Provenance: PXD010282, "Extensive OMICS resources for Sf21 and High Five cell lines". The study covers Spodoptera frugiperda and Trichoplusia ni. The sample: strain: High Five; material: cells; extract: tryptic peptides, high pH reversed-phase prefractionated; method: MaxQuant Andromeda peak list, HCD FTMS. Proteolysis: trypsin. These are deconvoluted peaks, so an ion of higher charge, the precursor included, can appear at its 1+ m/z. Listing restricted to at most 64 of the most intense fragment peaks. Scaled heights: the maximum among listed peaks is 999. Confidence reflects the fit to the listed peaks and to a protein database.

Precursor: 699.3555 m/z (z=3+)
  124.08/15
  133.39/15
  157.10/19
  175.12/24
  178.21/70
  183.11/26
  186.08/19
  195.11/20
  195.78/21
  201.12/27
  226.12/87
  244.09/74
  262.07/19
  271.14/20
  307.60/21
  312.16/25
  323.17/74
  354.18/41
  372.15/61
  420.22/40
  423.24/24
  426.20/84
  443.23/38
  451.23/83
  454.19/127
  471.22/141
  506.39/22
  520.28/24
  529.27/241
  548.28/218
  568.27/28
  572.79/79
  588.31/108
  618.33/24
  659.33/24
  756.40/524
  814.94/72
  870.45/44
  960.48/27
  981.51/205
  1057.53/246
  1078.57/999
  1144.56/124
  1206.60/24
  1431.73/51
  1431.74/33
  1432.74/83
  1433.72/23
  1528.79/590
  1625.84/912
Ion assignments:
175.12,y1
588.31,y5
756.40,y7
981.51,y9
1078.57,y10
1206.60,y11
1431.73,y13
1528.79,y14
1625.84,y15
372.15,b4
471.22,b5
568.27,b6
659.33,y12-NH3 2+
454.19,b5-NH3
443.23,a5
195.11,int(PP)
226.12,int(PQ)
244.09,int(EN)
323.17,int(PPQ)
354.18,int(PQQ)
420.22,int(PPPQ)
451.23,int(PPQQ)
548.28,int(PPPQQ)
1432.74,y13 13C
Proposed sequence: GAENVPPPQQPPQPAPTNTR, almost certain, 99%
Modifications: none | Formula: C90H142N28O30 | Monoisotopic mass: 2095.0447 Da | Error: +0.0 ppm | Intensity explained: 77% | Cleavages seen: 10 of 19 | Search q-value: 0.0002 | Neutral mass: 2095.045 Da | Residues the ladder does not order: G1-N4, P8-Q9, P12-Q13, P14-A15, P16-T19